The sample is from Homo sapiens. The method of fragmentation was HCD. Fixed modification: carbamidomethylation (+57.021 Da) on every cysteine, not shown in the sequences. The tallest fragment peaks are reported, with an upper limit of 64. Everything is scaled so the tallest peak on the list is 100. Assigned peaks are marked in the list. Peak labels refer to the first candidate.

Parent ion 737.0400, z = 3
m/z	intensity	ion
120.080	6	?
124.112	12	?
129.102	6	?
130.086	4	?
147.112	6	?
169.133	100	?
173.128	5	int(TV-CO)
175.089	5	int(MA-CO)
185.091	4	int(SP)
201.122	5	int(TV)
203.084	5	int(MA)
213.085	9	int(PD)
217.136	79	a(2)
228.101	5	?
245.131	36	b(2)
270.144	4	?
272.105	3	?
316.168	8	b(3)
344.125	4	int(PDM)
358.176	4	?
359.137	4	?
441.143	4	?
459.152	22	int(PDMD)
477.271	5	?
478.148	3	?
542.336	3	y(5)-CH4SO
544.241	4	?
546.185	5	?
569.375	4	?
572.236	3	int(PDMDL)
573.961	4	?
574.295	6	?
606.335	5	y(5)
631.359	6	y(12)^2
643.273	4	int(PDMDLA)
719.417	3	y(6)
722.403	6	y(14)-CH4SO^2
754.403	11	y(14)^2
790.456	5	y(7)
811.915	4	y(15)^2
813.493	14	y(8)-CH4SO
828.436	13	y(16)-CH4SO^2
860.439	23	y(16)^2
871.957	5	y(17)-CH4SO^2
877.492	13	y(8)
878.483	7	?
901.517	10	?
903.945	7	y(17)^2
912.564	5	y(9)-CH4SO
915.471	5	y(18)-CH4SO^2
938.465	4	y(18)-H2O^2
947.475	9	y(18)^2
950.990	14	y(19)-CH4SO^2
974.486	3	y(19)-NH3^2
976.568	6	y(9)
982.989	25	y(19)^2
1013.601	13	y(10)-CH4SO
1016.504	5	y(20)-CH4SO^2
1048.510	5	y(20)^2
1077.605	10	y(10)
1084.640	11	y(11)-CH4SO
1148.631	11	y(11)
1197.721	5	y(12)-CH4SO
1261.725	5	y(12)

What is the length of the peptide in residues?
A total of 21 residues.

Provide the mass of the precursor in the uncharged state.
Computed: 2208.098 Da. Method: (m/z − 1.00728) × 3.

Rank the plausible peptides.
IMASSPDMDLATVSALRKM[Oxidation]GV
Match confidence: probable